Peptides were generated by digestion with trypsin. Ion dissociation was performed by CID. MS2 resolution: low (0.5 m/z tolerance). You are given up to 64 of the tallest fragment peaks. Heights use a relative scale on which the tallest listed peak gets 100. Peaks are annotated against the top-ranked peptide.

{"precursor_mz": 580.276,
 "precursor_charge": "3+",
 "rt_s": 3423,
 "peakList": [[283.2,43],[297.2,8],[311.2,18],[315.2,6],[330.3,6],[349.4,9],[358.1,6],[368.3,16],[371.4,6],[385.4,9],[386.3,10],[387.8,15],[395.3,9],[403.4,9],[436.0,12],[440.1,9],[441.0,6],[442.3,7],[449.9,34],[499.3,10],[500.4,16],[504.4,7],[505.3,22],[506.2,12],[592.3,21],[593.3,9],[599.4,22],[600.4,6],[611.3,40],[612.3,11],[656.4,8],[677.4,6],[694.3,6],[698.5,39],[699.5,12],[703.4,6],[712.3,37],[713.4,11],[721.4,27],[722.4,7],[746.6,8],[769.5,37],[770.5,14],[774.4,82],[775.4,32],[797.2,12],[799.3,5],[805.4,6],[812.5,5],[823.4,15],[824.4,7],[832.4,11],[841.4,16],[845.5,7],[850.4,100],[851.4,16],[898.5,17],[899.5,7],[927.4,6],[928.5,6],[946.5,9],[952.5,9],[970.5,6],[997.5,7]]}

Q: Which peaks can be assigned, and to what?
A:
395.3 → y3 +M(ox)TK
611.3 → y5 +SE
712.3 → y6 +T
841.4 → y7 +E
970.5 → y8 +E
599.4 → b5
698.5 → b6 +V
769.5 → b7 +A
898.5 → b8 +E
449.9 → b8^2
746.6 → b13^2
797.2 → b14^2 +T
694.3 → y6-H2O
823.4 → y7-H2O
952.5 → y8-H2O
368.3 → b3-NH3
505.3 → b9-H2O^2
385.4 → b7^2 or b3
600.4 → b5 isotope
612.3 → y5 isotope
699.5 → b6 isotope
713.4 → y6 isotope
770.5 → b7 isotope
899.5 → b8 isotope

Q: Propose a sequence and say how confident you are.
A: IRDVDVAEETSEM(ox)TK (0.99)

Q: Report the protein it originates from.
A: Flagellin (fliC3, Q6H8R4, Bdellovibrio bacteriovorus), residues 236 to 250.

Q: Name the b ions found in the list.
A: b5, b6, b7, b8, b13 and b14.